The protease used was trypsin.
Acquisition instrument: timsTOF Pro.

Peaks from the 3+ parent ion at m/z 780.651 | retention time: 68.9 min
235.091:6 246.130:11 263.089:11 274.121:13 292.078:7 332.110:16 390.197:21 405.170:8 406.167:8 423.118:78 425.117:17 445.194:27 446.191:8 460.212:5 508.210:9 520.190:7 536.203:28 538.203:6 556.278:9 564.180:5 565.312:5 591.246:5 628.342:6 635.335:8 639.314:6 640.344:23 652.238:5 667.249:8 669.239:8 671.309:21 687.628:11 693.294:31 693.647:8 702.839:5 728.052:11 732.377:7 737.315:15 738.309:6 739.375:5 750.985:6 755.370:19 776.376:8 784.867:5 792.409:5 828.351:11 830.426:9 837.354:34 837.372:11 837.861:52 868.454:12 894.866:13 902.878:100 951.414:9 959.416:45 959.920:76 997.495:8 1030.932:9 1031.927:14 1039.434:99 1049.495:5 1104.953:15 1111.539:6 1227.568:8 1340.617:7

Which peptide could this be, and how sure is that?
MMC[Carbamidomethyl]IMDSMNDNELDHLDGAK
ID confidence: near certain, 99%
Other contenders: none

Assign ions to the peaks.
390.197 y4; 640.344 y6; 755.370 y7; 868.454 y8; 997.495 y9; 1111.539 y10; 556.278 y10++; 1340.617 y12; 837.354 y15++; 902.878 y16++; 959.416 y17++; 1039.434 y18++; 693.294 y18+++; 1104.953 y19++; 263.089 b2; 423.118 b3; 536.203 b4; 667.249 b5; 828.351 y15-H2O++; 1030.932 y18-NH3++; 235.091 a2; 508.210 a4; 246.130 int C[Carbamidomethyl]I-CO; 274.121 int C[Carbamidomethyl]I; 292.078 int MC[Carbamidomethyl]; 520.190 int C[Carbamidomethyl]IMD; 837.861 y15++ M+1; 959.920 y17++ M+1